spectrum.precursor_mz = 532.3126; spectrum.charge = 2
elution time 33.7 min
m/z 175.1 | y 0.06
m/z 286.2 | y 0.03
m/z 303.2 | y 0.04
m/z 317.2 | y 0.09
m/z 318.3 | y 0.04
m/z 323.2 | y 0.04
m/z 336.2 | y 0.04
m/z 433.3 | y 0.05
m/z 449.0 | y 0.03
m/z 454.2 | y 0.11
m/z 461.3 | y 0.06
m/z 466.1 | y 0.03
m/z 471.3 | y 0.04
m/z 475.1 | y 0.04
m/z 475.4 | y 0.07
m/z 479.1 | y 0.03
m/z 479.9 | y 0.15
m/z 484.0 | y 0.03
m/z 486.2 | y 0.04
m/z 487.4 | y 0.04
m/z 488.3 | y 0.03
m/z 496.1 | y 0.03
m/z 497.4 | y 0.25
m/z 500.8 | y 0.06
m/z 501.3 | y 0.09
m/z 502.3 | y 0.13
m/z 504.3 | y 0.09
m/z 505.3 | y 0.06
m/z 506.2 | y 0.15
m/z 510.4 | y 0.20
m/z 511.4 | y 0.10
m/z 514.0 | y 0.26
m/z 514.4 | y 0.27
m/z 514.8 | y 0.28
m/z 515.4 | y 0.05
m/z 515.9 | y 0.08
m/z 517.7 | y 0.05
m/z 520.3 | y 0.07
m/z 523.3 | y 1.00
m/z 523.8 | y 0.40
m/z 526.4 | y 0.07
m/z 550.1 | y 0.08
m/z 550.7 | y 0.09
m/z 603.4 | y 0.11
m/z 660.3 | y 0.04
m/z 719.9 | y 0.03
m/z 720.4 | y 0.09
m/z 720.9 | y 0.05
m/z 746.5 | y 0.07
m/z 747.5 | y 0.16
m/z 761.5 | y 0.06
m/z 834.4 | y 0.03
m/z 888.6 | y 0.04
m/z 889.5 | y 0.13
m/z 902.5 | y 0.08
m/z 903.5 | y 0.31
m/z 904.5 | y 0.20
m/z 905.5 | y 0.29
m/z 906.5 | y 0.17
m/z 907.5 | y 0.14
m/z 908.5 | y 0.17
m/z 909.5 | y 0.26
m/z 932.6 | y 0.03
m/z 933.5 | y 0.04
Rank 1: [+304.2071]-GIQGTQR
Confidence in the match: 95%
Modifications: a TMTpro tag on the N-terminus
Formula: C38[13C]7H79N13[15N]2O14
Precursor error: +0.0 ppm
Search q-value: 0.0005
From protein: Multi-component regulatory system-11 (KY5_1132c, A0A291Q312)
Protein's organism: Streptomyces formicae
Neutral mass: 1062.611 Da
Order not shown by the fragments: G1-I2
Peak labels: y1 175.1, y2 303.2, y4 461.3, b2 475.4, b3 603.4, b4 660.3, b5 761.5, b6 889.5, precursor-H2O(2+) 523.3

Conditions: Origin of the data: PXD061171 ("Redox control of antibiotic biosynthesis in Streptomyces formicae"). The analysed material came from Streptomyces formicae. Conditions of this sample: material: whole-cell biomass; medium: SFM agar; time: 5 days growth. The protein sample was treated with trypsin for digestion. Note that the data were acquired on Orbitrap Eclipse with CID fragmentation. Fragments were measured at unit resolution, so match them within 0.5 m/z.